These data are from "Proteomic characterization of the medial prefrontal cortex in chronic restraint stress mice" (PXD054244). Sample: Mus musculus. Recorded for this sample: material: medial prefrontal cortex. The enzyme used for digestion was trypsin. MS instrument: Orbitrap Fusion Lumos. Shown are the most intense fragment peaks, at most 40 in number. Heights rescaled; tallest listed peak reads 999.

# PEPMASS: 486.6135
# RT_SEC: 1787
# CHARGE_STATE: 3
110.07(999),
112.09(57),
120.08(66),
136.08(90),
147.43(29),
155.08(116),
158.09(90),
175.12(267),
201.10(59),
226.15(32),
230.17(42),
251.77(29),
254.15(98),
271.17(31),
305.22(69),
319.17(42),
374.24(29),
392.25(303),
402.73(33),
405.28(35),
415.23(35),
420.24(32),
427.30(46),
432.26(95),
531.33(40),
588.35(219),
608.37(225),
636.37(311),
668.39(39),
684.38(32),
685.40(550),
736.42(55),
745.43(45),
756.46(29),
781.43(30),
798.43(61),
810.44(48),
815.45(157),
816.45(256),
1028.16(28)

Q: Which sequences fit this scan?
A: (tmtpro)-SPFHPGVLGSR (0.99)

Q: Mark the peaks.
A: 110.07: Imm-H | 112.09: Imm-R-NH3 | 120.08: Imm-F | 155.08: PG internal | 158.09: y(1)-NH3 | 175.12: y(1) | 254.15: PGV internal | 305.22: intact tag | 319.17: y(3) | 392.25: b(1) | 402.73: y(8)-H2O++ | 415.23: y(4)-NH3 | 432.26: y(4) | 531.33: y(5) | 588.35: y(6) | 608.37: a(3) | 636.37: b(3) | 685.40: y(7)